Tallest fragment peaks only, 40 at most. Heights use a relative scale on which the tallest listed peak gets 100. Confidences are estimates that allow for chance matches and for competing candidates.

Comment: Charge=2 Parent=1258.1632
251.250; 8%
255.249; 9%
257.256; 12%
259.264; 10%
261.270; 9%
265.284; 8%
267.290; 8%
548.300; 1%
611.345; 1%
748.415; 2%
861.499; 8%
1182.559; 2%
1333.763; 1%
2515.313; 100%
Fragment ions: 611.35 y2 +C[Carbamidomethyl]K[TMTpro] | 1182.56 y7 | 548.30 b3 +[TMTpro]-AGD | 748.42 b5 +TV | 861.50 b6 +I | 1333.76 b10 | 2515.31 precursor
What it could be: {"[TMTpro]-AGDTVIPLYVPQC[Carbamidomethyl]GEC[Carbamidomethyl]K[TMTpro]": "fairly high"}
PTMs: a TMTpro tag on the N-terminus, carbamidomethylation on C13, carbamidomethylation on C16 and a TMTpro tag on K17
Formula: C98[13C]14H181N23[15N]4O33S2
Calculated mass: 2514.3108 Da
Precursor mass error: +0.4 ppm
Bond coverage: 5 of 16
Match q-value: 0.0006
Measured neutral mass: 2514.312 Da

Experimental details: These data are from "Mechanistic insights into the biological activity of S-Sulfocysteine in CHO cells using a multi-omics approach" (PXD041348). Derived from Cricetulus griseus. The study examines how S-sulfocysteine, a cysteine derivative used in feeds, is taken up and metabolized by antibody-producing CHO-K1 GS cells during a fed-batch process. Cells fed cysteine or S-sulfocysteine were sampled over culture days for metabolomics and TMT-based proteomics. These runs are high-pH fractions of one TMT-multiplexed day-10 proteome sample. Recorded for this sample: run type: fraction series; strain: CHO-K1 GS; material: cells; extract: tryptic peptides, high pH reversed-phase fraction; fraction: fraction 3. The proteins underwent trypsin digestion. Data were collected on timsTOF Pro.